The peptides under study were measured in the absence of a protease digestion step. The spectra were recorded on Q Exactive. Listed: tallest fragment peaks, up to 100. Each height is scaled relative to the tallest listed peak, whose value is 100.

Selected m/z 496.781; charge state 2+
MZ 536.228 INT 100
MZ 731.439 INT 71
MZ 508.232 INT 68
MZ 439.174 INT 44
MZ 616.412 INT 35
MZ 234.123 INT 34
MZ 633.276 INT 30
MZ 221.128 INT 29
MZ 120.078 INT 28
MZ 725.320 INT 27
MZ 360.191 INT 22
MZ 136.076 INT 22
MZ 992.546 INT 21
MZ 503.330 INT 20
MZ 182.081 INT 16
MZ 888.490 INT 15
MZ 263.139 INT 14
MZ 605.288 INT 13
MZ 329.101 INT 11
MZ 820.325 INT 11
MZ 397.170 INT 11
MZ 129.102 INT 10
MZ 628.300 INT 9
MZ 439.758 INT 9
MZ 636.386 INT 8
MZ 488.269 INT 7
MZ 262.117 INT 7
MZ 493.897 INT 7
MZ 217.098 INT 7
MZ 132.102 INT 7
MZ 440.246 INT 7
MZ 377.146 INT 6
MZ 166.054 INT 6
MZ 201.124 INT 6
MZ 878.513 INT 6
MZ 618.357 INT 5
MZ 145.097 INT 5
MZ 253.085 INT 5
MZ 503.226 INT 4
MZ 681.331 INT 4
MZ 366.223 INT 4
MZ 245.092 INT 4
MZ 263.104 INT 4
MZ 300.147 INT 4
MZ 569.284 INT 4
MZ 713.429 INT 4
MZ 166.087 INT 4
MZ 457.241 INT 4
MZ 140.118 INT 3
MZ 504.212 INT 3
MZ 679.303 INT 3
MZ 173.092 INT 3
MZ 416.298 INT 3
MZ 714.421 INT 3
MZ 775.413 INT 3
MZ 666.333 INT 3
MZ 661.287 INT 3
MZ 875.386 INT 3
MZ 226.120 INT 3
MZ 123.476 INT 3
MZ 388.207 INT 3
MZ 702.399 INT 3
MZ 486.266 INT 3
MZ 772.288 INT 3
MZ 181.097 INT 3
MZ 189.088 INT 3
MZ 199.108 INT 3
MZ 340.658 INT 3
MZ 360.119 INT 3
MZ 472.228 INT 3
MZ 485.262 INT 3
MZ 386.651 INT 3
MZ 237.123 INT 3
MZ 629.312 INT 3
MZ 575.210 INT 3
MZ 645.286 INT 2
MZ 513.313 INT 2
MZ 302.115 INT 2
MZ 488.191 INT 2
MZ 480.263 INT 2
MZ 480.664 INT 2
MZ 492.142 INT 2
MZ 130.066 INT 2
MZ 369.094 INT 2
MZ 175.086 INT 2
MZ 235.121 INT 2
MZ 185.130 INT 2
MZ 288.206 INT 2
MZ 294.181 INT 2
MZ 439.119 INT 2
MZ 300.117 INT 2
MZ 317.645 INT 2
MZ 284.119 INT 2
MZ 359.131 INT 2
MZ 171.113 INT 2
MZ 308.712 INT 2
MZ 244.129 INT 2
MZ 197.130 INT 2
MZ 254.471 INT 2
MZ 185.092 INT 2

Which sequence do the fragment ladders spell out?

A precursor at m/z 496.781 with charge 2+ means a neutral mass of 991.547 Da.

y ions, from the C-terminus, starting at water plus a proton (19.018):
y1 132.102: +113.084 = L/I
y2 288.206: +156.104 = R
y3 416.298: +128.092 = K
y4 503.330: +87.032 = S
y5 616.412: +113.082 = L/I
y6 731.439: +115.027 = D
y7 878.513: +147.074 = F
What is left from the last y ion to MH+: 114.04 = N

b series (read from the N-terminus; start 1.007, a proton):
b2 262.117: +261.110 = a gap consistent with F + N
b3 377.146: +115.029 = D

The matched peptide reads NFDLSKRL and has a calculated mass of 991.545 Da. Caveat: nothing in these steps tells L from I.

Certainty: high
Annotation: 132.102 [y1], 234.123 [a2], 245.092 [b2-17], 262.117 [b2], 288.206 [y2], 308.712 [y5^2], 359.131 [b3-18], 360.119 [b3-17], 366.223 [y6^2], 377.146 [b3], 416.298 [y3], 439.758 [y7^2], 488.269 [precursor-17^2], 503.330 [y4], 616.412 [y5], 713.429 [y6-18], 714.421 [y6-17], 731.439 [y6], 878.513 [y7], 992.546 [precursor]
Likely interfering peptide: HPM[Oxidation]GPPPPF, 2+, precursor 496.74. Ions: 166.087 [y1], 235.121 [b2], 263.139 [y2], 360.191 [y3], 439.174 [b4], 457.241 [y4], 536.228 [b5], 633.276 [b6]